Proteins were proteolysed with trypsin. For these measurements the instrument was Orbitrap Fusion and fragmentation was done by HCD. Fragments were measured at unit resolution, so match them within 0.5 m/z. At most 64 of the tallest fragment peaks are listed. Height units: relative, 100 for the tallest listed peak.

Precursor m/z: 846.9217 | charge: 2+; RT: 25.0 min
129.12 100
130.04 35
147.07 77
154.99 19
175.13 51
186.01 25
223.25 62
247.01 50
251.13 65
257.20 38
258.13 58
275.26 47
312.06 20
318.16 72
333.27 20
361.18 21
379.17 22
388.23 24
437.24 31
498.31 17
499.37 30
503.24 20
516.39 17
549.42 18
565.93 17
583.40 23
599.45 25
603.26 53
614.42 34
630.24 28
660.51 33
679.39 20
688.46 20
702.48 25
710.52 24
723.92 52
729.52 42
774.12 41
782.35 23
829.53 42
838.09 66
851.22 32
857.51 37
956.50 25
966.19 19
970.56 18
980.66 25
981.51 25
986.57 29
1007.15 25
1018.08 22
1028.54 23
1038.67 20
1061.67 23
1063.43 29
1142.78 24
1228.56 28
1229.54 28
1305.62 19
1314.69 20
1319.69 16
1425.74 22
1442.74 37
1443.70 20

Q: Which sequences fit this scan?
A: MDAFNQEKVNQIQK
Confidence in the match: near certain
Not ruled out: none

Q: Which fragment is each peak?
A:
* 129.12 = y1-H2O
* 147.07 = y1
* 247.01 = b2
* 257.20 = y2-H2O
* 275.26 = y2
* 318.16 = b3
* 388.23 = y3
* 437.24 = a4
* 498.31 = y4-H2O
* 516.39 = y4
* 630.24 = y5
* 679.39 = a6 or y11-H2O++
* 688.46 = y11++
* 723.92 = y12++
* 729.52 = y6
* 774.12 = b13++
* 838.09 = precursor-H2O++
* 857.51 = y7
* 986.57 = y8
* 1063.43 = b9
* 1228.56 = y10
* 1305.62 = b11